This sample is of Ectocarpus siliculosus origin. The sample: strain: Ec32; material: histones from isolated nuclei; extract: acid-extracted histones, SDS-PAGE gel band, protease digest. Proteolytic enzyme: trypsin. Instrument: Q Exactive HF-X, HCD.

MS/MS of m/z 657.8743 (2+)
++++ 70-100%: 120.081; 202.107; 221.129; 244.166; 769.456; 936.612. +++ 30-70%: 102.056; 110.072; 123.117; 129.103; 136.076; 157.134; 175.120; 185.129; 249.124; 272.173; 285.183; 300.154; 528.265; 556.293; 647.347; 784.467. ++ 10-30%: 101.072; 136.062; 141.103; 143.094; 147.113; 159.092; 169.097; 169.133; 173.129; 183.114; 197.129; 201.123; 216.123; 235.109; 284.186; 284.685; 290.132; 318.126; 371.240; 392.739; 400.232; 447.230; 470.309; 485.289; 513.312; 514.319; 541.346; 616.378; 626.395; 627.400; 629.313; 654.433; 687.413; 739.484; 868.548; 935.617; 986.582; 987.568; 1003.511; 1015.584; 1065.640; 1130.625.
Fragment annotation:
y1 +R 175.12
y2 +P 272.17
y3 +V 371.24
y4 +V 470.31
y5 +A 541.35
y6 +L 654.43
y7 +D 769.46
y9 +FV 1015.58
y10 +D 1130.63
b2 +LA 185.13
b3 +D 300.15
b4 +F 447.23
a2 157.13
imm(F) 120.08
Leading candidate: LADFVDLAVVPR (99%)
Mods: none
Share of listed intensity explained: 24%
Backbone bonds with an ion: 10 of 11
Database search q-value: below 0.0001
Protein: Myst-related protein (Esi_0194_0017, D7FPM2)
Further peaks fit a co-eluting peptide: TFEPVLLLGPAR [z=2] - b2 249.12, y4 400.23, y5 513.31, y6 626.40, y7 739.48